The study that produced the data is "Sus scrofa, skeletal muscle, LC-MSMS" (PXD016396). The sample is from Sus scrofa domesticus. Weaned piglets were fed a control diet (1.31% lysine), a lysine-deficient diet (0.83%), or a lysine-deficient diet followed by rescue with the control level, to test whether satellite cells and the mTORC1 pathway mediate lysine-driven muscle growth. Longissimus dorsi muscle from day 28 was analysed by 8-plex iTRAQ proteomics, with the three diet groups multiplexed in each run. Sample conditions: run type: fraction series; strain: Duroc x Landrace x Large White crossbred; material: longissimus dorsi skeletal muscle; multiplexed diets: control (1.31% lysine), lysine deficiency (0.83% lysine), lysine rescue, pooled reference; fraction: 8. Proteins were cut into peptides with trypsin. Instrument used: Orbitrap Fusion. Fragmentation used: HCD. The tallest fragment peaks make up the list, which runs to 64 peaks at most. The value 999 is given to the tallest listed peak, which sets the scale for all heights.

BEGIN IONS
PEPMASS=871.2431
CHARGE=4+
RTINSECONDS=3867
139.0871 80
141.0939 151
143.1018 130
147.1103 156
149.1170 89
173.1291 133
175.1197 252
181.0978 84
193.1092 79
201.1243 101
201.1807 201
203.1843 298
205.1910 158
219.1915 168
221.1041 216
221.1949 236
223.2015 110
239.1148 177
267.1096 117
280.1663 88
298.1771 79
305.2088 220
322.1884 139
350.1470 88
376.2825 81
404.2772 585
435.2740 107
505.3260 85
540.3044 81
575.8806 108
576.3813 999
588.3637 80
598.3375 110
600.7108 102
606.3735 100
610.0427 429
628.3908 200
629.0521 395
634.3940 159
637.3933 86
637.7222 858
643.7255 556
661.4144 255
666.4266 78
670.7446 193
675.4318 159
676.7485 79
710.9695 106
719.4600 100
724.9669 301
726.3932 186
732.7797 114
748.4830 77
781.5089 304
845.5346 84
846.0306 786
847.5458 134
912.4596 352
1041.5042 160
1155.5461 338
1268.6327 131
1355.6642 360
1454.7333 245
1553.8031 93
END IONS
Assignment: (+304.21)-VTTLK(+304.21)PTVLEHTVVSLNEGEQYLFR, 0.99
Elemental formula: C144[13C]14H257N39[15N]2O46
Calculated monoisotopic mass: 3480.9442 Da
Error: -0.3 ppm
Intensity explained: 62%
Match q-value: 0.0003
Precursor neutral mass: 3480.943 Da
Annotation: 173.1291: int(TV-CO); 175.1197: y1; 201.1243: int(TV); 221.1041: int(HT-H2O); 239.1148: int(HT); 267.1096: int(EH); 280.1663: int(PTV-H2O); 298.1771: int(PTV); 322.1884: y2; 376.2825: a1; 404.2772: b1; 435.2740: y3; 505.3260: b2; 540.3044: int(PTVLE); 576.3813: b5^2; 588.3637: b3-H2O; 598.3375: y4; 606.3735: b3; 610.0427: b11^3; 643.7255: b12^3; 666.4266: b7-H2O^2; 675.4318: b7^2; 676.7485: b13^3; 719.4600: b4; 724.9669: b8^2; 726.3932: y5; 748.4830: int(TTLK(+304.21)); 781.5089: b9^2; 846.0306: b10^2; 912.4596: y7; 1041.5042: y8; 1155.5461: y9; 1268.6327: y10; 1355.6642: y11; 1454.7333: y12; 1553.8031: y13